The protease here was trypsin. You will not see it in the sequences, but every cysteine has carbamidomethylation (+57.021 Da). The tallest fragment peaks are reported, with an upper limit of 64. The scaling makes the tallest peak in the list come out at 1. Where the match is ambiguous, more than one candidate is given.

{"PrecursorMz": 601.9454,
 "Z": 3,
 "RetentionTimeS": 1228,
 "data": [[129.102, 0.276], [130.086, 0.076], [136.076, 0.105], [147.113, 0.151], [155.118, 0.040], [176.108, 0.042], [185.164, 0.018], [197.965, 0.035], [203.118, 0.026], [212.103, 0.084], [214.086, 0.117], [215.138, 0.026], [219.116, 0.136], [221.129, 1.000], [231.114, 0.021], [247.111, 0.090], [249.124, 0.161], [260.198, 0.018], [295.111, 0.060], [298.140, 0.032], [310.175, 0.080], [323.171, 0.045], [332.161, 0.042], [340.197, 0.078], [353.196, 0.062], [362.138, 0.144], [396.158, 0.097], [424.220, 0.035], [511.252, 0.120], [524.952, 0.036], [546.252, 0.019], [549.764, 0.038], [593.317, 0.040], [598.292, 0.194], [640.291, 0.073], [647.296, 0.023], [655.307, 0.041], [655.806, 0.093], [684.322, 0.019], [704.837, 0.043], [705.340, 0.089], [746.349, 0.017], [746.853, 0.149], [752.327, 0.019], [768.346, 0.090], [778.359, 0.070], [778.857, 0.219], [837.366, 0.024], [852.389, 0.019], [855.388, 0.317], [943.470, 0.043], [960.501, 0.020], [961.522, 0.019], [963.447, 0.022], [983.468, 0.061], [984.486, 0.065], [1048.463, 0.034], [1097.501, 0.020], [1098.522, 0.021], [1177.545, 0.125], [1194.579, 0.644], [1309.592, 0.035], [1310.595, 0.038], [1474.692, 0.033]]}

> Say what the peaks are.
y1-H2O at 129.102, y1-NH3 at 130.086, Imm-Y at 136.076, y1 at 147.113, internal PN at 212.103, internal M[Oxidation]V-CO at 219.116, a2 at 221.129, b2-H2O at 231.114, internal M[Oxidation]V at 247.111, b2 at 249.124, internal FM[Oxidation] at 295.111, y2 at 310.175, b3-CH4SO at 332.161, internal PNK at 340.197, internal M[Oxidation]VD at 362.138, b3 at 396.158, y3 at 424.220, y4 at 511.252, b5-CH4SO at 546.252, y5 at 640.291, b11 2+ at 647.296, y11 2+ at 655.307, y12 2+ at 704.837, y6 at 768.346, y13 2+ at 778.359, y7-H2O at 837.366, y7 at 855.388, y8 at 983.468, y10-NH3 at 1177.545, y10 at 1194.579, y11 at 1309.592, y11 iso1 at 1310.595

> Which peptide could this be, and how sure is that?
TFM[Oxidation]VDPNKSQESNYK
Conf.: 0.99
Also possible: none close

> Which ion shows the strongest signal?
That's a2 at m/z 221.129, in other words the first 2 residues (TF), charge 1+, minus CO.

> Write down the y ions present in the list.
y1, y2, y3, y4, y5, y6, y7, y8, y10, y11, y12 and y13.